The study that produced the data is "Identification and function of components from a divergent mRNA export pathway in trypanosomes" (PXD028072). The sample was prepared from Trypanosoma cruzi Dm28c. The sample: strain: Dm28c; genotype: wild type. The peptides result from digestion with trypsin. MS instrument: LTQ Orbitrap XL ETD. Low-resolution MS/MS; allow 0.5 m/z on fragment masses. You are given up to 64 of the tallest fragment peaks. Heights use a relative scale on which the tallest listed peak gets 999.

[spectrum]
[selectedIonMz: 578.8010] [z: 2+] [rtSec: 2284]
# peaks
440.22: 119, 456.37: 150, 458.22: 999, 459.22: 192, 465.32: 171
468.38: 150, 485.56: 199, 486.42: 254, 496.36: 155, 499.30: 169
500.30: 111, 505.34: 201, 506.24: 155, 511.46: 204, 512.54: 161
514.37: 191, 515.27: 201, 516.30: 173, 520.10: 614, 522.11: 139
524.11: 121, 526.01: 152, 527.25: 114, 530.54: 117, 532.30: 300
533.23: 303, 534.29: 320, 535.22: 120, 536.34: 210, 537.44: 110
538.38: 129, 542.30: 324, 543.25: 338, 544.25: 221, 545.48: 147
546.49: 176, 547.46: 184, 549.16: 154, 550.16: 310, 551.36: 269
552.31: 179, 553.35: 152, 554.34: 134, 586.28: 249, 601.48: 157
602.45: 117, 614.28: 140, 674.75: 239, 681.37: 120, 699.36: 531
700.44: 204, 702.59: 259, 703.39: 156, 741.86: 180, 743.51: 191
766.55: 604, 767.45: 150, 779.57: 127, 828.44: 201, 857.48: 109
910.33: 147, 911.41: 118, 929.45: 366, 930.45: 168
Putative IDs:
* NLTELQPEGR | 99%
PTMs: none
Theoretical neutral mass: 1155.5884 Da
Precursor error: -0.8 ppm
Bonds covered: 4 of 9
From protein: Retrotransposon hot spot (RHS) protein (TCDM_13051, V5APA0)
Residues: 134-143
Species: Trypanosoma cruzi
Stretches of unproven order: N1-L2, Q6-R10
Peak annotations: y_5 at 586.28, y_6 at 699.36, y_7 at 828.44, y_8 at 929.45, b_4-H2O or y_4-H2O at 440.22, y_4 or b_4 at 458.22, b_6-H2O or y_6-H2O at 681.37, y_6 13C at 700.44, y_8 13C at 930.45